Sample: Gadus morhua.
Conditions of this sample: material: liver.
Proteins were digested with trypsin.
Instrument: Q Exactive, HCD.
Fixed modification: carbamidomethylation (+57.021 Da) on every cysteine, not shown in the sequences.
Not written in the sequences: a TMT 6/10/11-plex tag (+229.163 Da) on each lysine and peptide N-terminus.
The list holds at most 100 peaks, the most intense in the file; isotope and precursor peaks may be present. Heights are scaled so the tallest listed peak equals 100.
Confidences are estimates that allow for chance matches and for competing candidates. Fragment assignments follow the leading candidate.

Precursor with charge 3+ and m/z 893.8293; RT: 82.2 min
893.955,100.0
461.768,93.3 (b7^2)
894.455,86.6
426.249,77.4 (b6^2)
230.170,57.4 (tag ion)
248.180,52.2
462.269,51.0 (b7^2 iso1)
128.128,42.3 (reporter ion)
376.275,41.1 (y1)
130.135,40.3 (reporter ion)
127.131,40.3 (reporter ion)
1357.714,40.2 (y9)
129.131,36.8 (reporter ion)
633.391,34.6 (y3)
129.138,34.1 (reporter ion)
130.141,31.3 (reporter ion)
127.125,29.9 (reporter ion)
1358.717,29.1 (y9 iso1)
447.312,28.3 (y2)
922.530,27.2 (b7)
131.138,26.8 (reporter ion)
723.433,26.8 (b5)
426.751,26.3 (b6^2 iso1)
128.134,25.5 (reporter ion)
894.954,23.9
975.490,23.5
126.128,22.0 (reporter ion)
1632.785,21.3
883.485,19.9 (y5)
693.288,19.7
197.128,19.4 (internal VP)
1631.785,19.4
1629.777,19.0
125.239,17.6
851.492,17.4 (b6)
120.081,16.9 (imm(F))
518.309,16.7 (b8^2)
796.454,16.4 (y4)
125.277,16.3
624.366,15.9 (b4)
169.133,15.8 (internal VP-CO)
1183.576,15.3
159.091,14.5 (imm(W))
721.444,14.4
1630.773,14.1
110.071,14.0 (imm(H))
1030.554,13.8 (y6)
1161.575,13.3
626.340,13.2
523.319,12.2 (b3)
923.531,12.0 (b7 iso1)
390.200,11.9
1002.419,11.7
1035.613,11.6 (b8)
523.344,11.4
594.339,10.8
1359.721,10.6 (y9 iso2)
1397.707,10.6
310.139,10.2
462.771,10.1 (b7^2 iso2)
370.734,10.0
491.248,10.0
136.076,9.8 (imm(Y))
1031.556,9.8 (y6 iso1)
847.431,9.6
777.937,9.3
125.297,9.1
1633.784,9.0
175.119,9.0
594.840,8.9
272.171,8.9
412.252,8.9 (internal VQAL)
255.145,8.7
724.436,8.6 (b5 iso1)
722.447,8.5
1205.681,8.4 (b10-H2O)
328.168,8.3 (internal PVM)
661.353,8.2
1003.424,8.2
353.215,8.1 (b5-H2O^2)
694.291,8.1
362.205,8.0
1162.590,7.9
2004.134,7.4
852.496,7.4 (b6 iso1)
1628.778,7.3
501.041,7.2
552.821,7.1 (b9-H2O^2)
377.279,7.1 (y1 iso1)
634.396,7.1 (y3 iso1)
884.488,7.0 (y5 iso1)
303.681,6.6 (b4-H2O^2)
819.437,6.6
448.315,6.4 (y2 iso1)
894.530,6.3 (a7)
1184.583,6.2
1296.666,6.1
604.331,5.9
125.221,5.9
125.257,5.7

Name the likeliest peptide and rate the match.
HGVTVQALSTVPVMFSYWAK
ID confidence: 99%

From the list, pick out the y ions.
y1, y2, y3, y4, y5, y6 and y9.

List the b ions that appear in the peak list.
b3, b4, b5, b6, b7 and b8.

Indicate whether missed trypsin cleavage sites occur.
Missed sites: 0.

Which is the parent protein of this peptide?
2-amino-3-carboxymuconate-6-semialdehyde decarboxylase (ACMSD, A0A8C5AH07), residues 66 to 85.